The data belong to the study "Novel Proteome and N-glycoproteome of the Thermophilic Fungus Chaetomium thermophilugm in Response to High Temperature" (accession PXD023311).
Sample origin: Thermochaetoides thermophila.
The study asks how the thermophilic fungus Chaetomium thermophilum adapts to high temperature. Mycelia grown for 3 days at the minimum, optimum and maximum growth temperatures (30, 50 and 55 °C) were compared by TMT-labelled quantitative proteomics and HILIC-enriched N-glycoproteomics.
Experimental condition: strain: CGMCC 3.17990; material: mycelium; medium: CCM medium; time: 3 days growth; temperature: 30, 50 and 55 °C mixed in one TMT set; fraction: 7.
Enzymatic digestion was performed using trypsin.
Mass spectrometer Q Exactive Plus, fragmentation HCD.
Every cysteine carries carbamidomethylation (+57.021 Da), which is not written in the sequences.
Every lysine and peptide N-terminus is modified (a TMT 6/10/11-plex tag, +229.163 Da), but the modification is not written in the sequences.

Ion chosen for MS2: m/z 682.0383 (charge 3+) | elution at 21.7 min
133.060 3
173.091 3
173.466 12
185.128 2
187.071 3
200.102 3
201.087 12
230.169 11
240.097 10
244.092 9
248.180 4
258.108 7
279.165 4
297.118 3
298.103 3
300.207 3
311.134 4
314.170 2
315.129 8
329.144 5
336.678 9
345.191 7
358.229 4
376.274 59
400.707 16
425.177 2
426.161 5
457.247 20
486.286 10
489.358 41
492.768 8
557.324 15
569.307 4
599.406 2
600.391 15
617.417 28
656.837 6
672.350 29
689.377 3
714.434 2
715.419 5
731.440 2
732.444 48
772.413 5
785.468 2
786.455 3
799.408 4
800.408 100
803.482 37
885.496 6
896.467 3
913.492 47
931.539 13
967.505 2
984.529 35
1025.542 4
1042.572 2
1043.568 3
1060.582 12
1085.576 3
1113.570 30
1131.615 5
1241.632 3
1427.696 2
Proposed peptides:
- QQADQLAEQADQLK	high, 99%
Modifications: only the fixed ones
Monoisotopic mass: 2043.1002 Da
Precursor mass error: -3.5 ppm
Matched intensity: 84%
Bonds covered: 13 of 13
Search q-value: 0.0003
Source protein: Histidine--tRNA ligase, mitochondrial (CTHT_0057790, G0SCM8)
Residues: 491-504
Neutral mass: 2043.093 Da
Labelled peaks: 173.091 int. AE-28, 185.128 int. LA, 187.071 int. AD, 200.102 int. QA, 201.087 int. AE, 230.169 intact tag, 240.097 int. EQ-18, 244.092 int. DQ, 258.108 int. EQ, 311.134 int. AEQ-18, 314.170 int. LAE, 315.129 int. QAD, 329.144 int. AEQ, 358.229 b_1, 376.274 y_1, 486.286 b_2, 489.358 y_2, 557.324 b_3, 599.406 y_3-18, 600.391 y_3-17, 617.417 y_3, 672.350 b_4, 714.434 y_4-18, 715.419 y_4-17, 732.444 y_4, 772.413 a_5, 785.468 y_5-18, 786.455 y_5-17, 800.408 b_5, 803.482 y_5, 885.496 a_6, 896.467 b_6-17, 913.492 b_6, 931.539 y_6, 967.505 b_7-17, 984.529 b_7, 1042.572 y_7-18, 1043.568 y_7-18 isotope, 1060.582 y_7, 1085.576 a_8, 1113.570 b_8, 1131.615 y_8, 1241.632 b_9, 1427.696 b_11